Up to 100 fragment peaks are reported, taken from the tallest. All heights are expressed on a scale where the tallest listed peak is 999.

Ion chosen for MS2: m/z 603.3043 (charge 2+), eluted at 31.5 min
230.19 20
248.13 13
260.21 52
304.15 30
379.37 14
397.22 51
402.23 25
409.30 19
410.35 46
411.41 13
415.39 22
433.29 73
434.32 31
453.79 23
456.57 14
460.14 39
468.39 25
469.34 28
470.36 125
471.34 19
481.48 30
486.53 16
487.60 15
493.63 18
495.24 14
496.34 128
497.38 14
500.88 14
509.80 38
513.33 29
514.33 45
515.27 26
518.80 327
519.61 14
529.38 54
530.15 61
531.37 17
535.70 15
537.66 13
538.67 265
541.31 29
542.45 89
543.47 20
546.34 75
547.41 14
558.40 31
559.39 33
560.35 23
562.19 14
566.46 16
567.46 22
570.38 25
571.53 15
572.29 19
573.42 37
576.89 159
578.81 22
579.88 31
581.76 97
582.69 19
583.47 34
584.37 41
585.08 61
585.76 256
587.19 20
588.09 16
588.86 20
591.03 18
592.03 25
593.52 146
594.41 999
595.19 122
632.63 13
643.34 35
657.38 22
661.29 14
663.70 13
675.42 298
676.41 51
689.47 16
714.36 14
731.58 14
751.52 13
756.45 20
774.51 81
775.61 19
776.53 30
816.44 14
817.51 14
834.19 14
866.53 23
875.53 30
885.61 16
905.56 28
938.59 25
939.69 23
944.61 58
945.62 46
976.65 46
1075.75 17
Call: QTTTVELEER 99%
Monoisotopic mass: 1204.5935 Da | Precursor error: +0.4 ppm | Explained intensity: 36% | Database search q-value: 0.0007 | From protein: Myomesin-3 (Myom3, A2ABU4) | Organism: Mus musculus
Assignments:
| m/z | ion |
|---|---|
| 304.15 | y2 |
| 433.29 | y3 |
| 546.34 | y4 |
| 675.42 | y5 |
| 774.51 | y6 |
| 875.53 | y7 |
| 976.65 | y8 |
| 230.19 | b2 |
| 529.38 | y4-NH3 |
| 657.38 | y5-H2O |
| 513.33 | b5-H2O |
| 514.33 | b5-NH3 |
| 643.34 | b6-NH3 |
| 594.41 | precursor-H2O^2 |
| 547.41 | y4 13C |
| 676.41 | y5 13C |
| 775.61 | y6 13C |

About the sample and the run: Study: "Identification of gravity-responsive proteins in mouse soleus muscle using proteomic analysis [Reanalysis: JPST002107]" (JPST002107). Taxon: Mus musculus. Sample details: strain: C57BL/6J; material: soleus muscle; treatment: hypergravity. The proteins underwent trypsin digestion. The data come from LTQ Orbitrap Elite. Low-resolution MS/MS; allow 0.5 m/z on fragment masses.